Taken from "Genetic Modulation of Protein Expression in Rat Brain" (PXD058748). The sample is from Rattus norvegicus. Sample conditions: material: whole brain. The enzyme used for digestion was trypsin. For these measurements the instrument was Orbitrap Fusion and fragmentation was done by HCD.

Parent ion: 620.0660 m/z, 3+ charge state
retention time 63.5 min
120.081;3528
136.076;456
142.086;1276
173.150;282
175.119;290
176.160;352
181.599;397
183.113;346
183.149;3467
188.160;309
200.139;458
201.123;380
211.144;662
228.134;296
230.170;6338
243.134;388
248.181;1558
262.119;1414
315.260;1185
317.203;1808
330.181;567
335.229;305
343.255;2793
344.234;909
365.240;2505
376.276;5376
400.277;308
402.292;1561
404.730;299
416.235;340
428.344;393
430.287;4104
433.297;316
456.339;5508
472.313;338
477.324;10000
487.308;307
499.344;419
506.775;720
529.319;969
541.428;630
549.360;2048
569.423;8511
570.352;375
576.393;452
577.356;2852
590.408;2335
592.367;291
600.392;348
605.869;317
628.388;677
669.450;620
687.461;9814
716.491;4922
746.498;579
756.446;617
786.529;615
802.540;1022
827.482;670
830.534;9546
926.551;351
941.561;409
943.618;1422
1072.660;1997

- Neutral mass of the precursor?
  The neutral mass is 1857.176 Da, from (m/z − 1.00728) × 3.

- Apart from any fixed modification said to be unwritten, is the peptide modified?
  Yes, this peptide carries a TMT 6/10/11-plex tag on the N-terminus and a TMT 6/10/11-plex tag on K12.

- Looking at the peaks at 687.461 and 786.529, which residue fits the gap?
  The gap equals 99.068 and corresponds to valine (V), which has a residue mass of 99.068.

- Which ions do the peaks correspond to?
  - y1, 376.276
- y2, 477.324
- y3, 590.408
- y4, 687.461
- y4^2+, 344.234
- y5, 786.529
- b1, 343.255
- b2, 456.339
- b3, 569.423
- b4, 716.491
- b5, 830.534
- b6, 943.618
- b7, 1072.660
- y4-H2O, 669.450
- y4-H2O^2+, 335.229
- a1, 315.260
- a2, 428.344
- a3, 541.428
- a5, 802.540
- internal-PI-CO, 183.149
- internal-NI-CO, 200.139
- internal-PI, 211.144
- internal-NI, 228.134
- internal-IE, 243.134
- internal-FN, 262.119
- imm(F), 120.081
- intact tag, 230.170

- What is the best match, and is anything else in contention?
  1. [+229.1629]-ILIFNIEVPITK[+229.1629] (99%)

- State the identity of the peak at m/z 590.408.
  m/z 590.408, ion y3, the last 3 residues (ITK), charge 1+.

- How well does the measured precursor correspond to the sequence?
  Theory gives m/z 620.0654; the error is then +0.9 ppm.

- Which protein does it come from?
  HBS1-like protein (Hbs1l, Q6AXM7), residues 580 to 591.